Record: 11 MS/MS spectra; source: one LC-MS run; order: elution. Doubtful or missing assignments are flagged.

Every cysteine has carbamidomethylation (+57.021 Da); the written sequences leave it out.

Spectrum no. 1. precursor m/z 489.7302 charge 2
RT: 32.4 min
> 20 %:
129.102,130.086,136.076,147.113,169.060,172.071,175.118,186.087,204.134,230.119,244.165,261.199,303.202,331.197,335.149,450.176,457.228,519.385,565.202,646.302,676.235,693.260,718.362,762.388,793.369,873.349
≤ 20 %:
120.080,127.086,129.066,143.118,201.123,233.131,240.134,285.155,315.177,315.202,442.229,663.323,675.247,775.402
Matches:
#1 GQFGEEPSK - 0.99
Explained peaks:
* 120.080 = imm F
* 129.102 = y1-H2O
* 130.086 = y1-NH3
* 147.113 = y1
* 169.060 = b2-NH3
* 186.087 = b2
* 331.197 = y3
* 442.229 = y4-H2O
* 646.302 = y6
* 793.369 = y7

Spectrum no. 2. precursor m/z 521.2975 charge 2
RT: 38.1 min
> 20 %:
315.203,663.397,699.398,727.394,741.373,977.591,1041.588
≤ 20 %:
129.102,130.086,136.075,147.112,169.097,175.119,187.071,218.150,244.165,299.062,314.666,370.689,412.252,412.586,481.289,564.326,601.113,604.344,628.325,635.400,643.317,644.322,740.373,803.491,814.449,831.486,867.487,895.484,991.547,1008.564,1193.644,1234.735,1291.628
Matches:
#1 RPNLM[Oxidation]VPAK - 0.99
Explained peaks:
* 129.102 = y1-H2O
* 130.086 = y1-NH3
* 147.112 = y1
* 218.150 = y2
* 314.666 = b5++
* 315.203 = y3
* 481.289 = b4
* 564.326 = b5-CH4SO
* 628.325 = b5
* 663.397 = b6-CH4SO
* 699.398 = a6
* 727.394 = b6
* 831.486 = b8-CH4SO
* 867.487 = a8
* 895.484 = b8
* 1041.588 = prec

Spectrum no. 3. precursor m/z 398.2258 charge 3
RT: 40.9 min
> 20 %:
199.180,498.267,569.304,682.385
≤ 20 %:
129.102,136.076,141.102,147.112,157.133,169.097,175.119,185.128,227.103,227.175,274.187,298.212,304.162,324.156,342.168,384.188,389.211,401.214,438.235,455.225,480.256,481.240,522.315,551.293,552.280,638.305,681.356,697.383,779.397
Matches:
#1 KLATPCPHLR - 0.90
Explained peaks:
* 175.119 = y1
* 522.315 = y4
* 779.397 = y6

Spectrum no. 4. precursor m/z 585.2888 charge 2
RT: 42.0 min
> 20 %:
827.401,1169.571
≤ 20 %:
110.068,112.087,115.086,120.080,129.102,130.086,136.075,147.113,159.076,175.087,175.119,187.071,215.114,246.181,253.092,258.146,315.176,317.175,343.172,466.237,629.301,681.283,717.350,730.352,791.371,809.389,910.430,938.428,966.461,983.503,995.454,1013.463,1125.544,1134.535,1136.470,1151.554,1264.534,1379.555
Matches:
#1 GERPTYSFGR - 0.99
Explained peaks:
* 112.087 = imm R-NH3
* 120.080 = imm F
* 136.075 = imm Y
* 159.076 = a2
* 175.119 = y1
* 187.071 = b2
* 215.114 = y2-NH3
* 315.176 = a3
* 343.172 = b3
* 466.237 = y4
* 629.301 = y5
* 730.352 = y6
* 791.371 = b7
* 809.389 = y7-H2O
* 827.401 = y7
* 938.428 = b8
* 983.503 = y8
* 995.454 = b9
* 1169.571 = prec

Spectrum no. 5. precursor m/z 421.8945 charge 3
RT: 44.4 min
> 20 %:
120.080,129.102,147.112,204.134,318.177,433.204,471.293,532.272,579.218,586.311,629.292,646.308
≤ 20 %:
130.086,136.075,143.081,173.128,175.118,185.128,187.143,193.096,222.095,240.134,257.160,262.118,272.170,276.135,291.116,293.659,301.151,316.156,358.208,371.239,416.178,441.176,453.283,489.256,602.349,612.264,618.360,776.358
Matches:
#1 KQTIFNVDNGK - 0.99
Explained peaks:
* 120.080 = b2-H2O++
* 129.102 = y1-H2O
* 130.086 = y1-NH3
* 147.112 = y1
* 204.134 = y2
* 240.134 = b2-NH3
* 257.160 = b2
* 262.118 = int. FN
* 301.151 = y3-NH3
* 318.177 = y3
* 358.208 = b3
* 416.178 = y4-NH3
* 433.204 = y4
* 453.283 = b4-H2O
* 471.293 = b4
* 532.272 = y5
* 618.360 = b5
* 629.292 = y6-NH3
* 646.308 = y6
* 776.358 = y7-NH3

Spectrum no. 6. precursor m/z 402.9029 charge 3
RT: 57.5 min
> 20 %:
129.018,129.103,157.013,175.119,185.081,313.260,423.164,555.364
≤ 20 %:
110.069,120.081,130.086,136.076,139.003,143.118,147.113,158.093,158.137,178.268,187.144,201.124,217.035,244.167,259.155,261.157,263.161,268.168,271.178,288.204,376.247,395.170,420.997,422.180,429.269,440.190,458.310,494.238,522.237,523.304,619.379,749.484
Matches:
#1 QSSHVIPGLIR - 0.99
Explained peaks:
* 158.093 = y1-NH3
* 175.119 = y1
* 268.168 = int. IPG
* 271.178 = y2-NH3
* 288.204 = y2
* 422.180 = b4-H2O
* 423.164 = b4-NH3
* 440.190 = b4
* 458.310 = y4
* 522.237 = b5-NH3
* 555.364 = y5

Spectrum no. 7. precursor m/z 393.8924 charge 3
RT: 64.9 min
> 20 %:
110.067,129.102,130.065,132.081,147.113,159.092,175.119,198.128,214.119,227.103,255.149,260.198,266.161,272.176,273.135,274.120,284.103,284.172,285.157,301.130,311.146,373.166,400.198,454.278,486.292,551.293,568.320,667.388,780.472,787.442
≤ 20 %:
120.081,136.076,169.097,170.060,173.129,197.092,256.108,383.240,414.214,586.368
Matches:
#1 VNWLVNAVHK - 0.99
Explained peaks:
* 129.102 = y1-H2O
* 147.113 = y1
* 159.092 = imm W
* 197.092 = b2-NH3
* 214.119 = b2
* 266.161 = y2-H2O
* 273.135 = int. NW-CO
* 284.172 = y2
* 285.157 = int. VNA
* 301.130 = int. NW
* 383.240 = y3
* 400.198 = b3
* 414.214 = int. NWL
* 454.278 = y4
* 551.293 = y5-NH3
* 568.320 = y5
* 667.388 = y6
* 780.472 = y7

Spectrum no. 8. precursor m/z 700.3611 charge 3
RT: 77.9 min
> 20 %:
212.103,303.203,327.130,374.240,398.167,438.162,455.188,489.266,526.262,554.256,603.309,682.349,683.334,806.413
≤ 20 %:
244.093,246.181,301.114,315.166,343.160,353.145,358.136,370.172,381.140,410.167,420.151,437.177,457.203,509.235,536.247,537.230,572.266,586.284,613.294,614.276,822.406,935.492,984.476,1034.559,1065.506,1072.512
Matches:
#1 VQTEHLNLVCVPTSFQAR - 0.60
Explained peaks:
* 806.413 = y7
* 822.406 = b7
* 935.492 = b8
* 1034.559 = b9
* 1065.506 = y9

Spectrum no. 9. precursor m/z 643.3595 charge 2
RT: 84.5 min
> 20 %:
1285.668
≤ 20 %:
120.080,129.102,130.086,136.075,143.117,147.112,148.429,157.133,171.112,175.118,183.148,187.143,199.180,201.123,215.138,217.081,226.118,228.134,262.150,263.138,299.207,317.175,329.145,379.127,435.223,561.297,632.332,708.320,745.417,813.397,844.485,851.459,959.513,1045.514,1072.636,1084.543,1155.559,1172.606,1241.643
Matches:
#1 LGGVDVIAGLESR - 0.99
Explained peaks:
* 143.117 = a2
* 171.112 = b2
* 175.118 = y1
* 228.134 = b3
* 262.150 = y2
* 329.145 = int. GGVD
* 561.297 = y5
* 632.332 = y6
* 745.417 = y7
* 844.485 = y8
* 959.513 = y9

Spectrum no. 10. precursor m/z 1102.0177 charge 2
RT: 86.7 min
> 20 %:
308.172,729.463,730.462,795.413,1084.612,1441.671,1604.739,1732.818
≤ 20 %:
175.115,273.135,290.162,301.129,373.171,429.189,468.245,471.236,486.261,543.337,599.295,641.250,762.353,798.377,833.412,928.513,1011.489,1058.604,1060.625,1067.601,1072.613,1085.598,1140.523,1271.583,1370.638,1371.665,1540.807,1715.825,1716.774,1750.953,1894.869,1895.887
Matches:
#1 GIHYQYAVMETDFNYVPR - 0.99
Explained peaks:
* 273.135 = int. HY-CO
* 290.162 = b3-H2O
* 301.129 = int. HY
* 308.172 = b3
* 429.189 = int. HYQ
* 471.236 = b4
* 599.295 = b5
* 762.353 = b6
* 795.413 = y6
* 1011.489 = y8
* 1140.523 = y9
* 1271.583 = y10
* 1370.638 = y11
* 1441.671 = y12
* 1604.739 = y13
* 1732.818 = y14
* 1895.887 = y15

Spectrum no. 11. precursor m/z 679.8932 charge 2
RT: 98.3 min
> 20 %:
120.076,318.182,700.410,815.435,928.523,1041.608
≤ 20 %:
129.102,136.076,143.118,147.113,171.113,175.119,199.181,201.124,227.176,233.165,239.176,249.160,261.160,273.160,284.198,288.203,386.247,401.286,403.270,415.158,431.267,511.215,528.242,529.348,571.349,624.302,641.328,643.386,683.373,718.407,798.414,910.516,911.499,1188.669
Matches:
#1 GLFIIDGNQILR - 0.99
Explained peaks:
* 143.118 = a2
* 171.113 = b2
* 175.119 = y1
* 199.181 = int. II-CO
* 227.176 = int. II
* 233.165 = int. LF-CO
* 261.160 = int. LF
* 288.203 = y2
* 318.182 = b3
* 401.286 = y3
* 403.270 = a4
* 415.158 = int. DGNQ
* 431.267 = b4
* 529.348 = y4
* 643.386 = y5
* 700.410 = y6
* 798.414 = y7-NH3
* 815.435 = y7
* 910.516 = y8-H2O
* 911.499 = y8-NH3
* 928.523 = y8
* 1041.608 = y9
* 1188.669 = y10

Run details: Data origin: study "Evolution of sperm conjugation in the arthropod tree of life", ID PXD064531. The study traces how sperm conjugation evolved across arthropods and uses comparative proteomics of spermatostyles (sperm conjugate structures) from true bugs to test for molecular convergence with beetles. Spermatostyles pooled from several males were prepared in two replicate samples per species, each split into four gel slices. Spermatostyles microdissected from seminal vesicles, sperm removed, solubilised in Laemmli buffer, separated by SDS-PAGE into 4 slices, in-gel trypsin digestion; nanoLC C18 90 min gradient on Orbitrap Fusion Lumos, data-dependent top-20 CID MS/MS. For digestion, trypsin was used. Instrument: Orbitrap Fusion Lumos.